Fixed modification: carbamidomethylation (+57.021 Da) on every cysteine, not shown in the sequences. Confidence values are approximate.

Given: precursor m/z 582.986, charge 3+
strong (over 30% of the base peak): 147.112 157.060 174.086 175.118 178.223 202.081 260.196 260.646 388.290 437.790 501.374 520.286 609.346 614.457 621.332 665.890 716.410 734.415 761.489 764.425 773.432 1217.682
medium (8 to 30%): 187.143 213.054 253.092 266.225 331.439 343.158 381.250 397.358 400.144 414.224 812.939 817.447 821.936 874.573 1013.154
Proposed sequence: NSNTLNNDIM[+15.9949]LIKLK
Reliability: near certain
Calculated mass: 1745.9346 Da
Matched intensity: 59%
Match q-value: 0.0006
Protein match: Serine protease 1 (PRSS1, P00760)
Position in protein: 100-114
Species: Bos taurus
Neutral mass: 1745.936 Da
Termini: one end was not made by the enzyme
Ion assignments: b2 202.081, y3 388.290, y13^2 773.432, y11^2 665.890, a2 174.086, y10^2 609.346, y5 614.457, y6 761.489, y12^2 716.410, y10 1217.682, y2 260.196, y4 501.374, y13-H2O^2 764.425, y1 147.112, y7^2 437.790, y7 874.573, b4-NH3 400.144, int NDI 343.158, y6^2 381.250

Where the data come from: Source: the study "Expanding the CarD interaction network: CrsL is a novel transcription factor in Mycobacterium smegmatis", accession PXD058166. The biological source of the sample is Mycolicibacterium smegmatis. Experimental condition: material: cells; genotype: CarD-FLAG; treatment: anhydrotetracycline induction; dose: 1 ng/mL anhydrotetracycline; time: stationary phase (24 h); medium: Middlebrook 7H9 with 0.2% glycerol and 0.05% Tween 80; extract: anti-FLAG immunoprecipitation eluate. Enzymatic digestion was performed using trypsin. Mass spectrometer Orbitrap Fusion Lumos, fragmentation HCD.